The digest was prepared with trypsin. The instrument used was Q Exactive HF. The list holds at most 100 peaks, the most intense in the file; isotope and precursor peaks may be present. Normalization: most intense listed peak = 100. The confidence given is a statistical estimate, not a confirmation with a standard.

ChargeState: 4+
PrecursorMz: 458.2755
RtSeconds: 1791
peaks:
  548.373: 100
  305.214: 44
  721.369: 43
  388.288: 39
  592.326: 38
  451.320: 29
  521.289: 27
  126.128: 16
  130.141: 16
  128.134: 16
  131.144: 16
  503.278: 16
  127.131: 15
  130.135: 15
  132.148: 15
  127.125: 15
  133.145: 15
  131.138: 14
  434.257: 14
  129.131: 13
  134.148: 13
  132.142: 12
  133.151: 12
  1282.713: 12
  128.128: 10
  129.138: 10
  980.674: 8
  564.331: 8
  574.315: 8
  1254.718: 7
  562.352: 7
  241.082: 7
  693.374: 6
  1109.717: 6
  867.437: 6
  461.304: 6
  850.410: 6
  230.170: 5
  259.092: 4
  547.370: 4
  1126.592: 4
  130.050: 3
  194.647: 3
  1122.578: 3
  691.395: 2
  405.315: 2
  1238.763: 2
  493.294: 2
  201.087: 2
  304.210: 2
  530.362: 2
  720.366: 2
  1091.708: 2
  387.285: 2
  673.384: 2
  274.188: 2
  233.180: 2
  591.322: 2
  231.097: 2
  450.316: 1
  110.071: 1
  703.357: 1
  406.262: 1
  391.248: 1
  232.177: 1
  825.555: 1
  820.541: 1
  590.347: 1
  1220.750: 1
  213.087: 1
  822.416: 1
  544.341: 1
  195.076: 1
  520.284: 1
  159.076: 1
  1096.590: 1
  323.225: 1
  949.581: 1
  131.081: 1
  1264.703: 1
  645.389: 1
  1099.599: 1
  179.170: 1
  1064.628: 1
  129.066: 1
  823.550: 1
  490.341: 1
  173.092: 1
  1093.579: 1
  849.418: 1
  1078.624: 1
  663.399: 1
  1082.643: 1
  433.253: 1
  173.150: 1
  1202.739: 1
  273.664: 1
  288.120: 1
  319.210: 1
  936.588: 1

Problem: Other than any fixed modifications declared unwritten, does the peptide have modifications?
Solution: Yes. Modification(s): a TMTpro tag on the N-terminus, a TMTpro tag on K6 and a TMTpro tag on K8.

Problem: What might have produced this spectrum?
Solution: (+304.21)-ESAEEK(+304.21)PK(+304.21), probability 99%

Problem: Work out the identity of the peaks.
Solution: 126.128: reporter ion | 127.125: reporter ion | 127.131: reporter ion | 128.128: reporter ion | 128.134: reporter ion | 129.131: reporter ion | 129.138: reporter ion | 130.135: reporter ion | 130.141: reporter ion | 131.081: int(SA-CO) | 131.138: reporter ion | 131.144: reporter ion | 132.142: reporter ion | 132.148: reporter ion | 133.145: reporter ion | 133.151: reporter ion | 134.148: reporter ion | 159.076: int(SA) | 173.092: int(AE-CO) | 201.087: int(AE) | 231.097: int(EE-CO) | 241.082: int(EE-H2O) | 259.092: int(EE) | 288.120: int(SAE) | 305.214: cleaved tag | 406.262: a1 | 434.257: b1 | 451.320: y1 | 493.294: a2 | 503.278: b2-H2O | 521.289: b2 | 530.362: y2-H2O | 544.341: int(EK(+304.21)-H2O) | 548.373: y2 | 562.352: int(EK(+304.21)) | 564.331: a3 | 574.315: b3-H2O | 592.326: b3 | 673.384: int(EEK(+304.21)-H2O) | 691.395: int(EEK(+304.21)) | 693.374: a4 | 703.357: b4-H2O | 721.369: b4 | 822.416: a5 | 850.410: b5 | 980.674: y3 | 1091.708: y4-H2O | 1109.717: y4 | 1220.750: y5-H2O | 1238.763: y5 | 1254.718: a6 | 1264.703: b6-H2O | 1282.713: b6

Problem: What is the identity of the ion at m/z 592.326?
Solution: m/z 592.326, ion b3, the first 3 residues (ESA), charge 1+.

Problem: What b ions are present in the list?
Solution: b1, b2, b3, b4, b5 and b6.

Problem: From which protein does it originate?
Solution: Brain acid soluble protein 1 (Basp1, Q05175), residues 53 to 60.

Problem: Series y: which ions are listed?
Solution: y1, y2, y3, y4 and y5.